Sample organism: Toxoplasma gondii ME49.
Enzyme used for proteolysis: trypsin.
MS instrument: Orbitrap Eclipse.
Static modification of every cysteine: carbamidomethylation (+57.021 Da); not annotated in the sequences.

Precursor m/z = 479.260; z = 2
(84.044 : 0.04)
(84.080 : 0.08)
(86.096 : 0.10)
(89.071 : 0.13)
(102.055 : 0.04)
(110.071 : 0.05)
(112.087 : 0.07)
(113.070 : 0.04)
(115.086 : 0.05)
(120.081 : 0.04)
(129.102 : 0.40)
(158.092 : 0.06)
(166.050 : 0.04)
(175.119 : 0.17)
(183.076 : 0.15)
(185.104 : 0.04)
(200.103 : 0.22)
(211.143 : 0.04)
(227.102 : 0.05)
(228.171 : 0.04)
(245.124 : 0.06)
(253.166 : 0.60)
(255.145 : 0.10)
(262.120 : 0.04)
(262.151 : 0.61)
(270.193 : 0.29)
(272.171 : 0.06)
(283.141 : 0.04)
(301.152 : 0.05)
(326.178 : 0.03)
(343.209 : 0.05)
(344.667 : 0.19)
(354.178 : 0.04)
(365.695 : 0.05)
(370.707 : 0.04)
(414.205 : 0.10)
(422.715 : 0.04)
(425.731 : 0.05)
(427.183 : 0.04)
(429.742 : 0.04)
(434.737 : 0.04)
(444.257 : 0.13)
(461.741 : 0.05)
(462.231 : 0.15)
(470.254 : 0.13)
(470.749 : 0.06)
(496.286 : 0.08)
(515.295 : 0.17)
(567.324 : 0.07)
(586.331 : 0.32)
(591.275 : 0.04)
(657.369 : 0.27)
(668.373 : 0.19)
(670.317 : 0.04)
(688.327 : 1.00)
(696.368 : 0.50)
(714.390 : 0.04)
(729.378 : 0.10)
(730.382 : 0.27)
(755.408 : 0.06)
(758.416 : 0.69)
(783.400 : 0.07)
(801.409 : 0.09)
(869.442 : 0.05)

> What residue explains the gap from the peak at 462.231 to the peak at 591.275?
The gap equals 129.044 and corresponds to glutamate (E), which has a residue mass of 129.043.

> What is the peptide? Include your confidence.
LRPEAESR - confident

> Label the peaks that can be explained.
y1 175.12; y2 262.15; y4 462.23; y5 591.28; y6 688.33; y6^2 344.67; y7^2 422.72; b2 270.19; b4 496.29; b5 567.32; b6 696.37; b7 783.40; y1-17 158.09; y2-17 245.12; y6-18 670.32; y7-17^2 414.21; b2-17 253.17; a6 668.37; a7 755.41; p-18^2 470.25; p-17^2 470.75; internal-PE 227.10; internal-PEAE 427.18; E-18 immonium 84.04; L/I immonium 86.10; E immonium 102.06; R-17 immonium 112.09
Likely co-fragmented peptide: GAATALGSGPR, charge 2, m/z 479.26; its peaks: b3 200.10; y2 272.17; b4 301.15; y6 586.33; y7 657.37; y8 758.42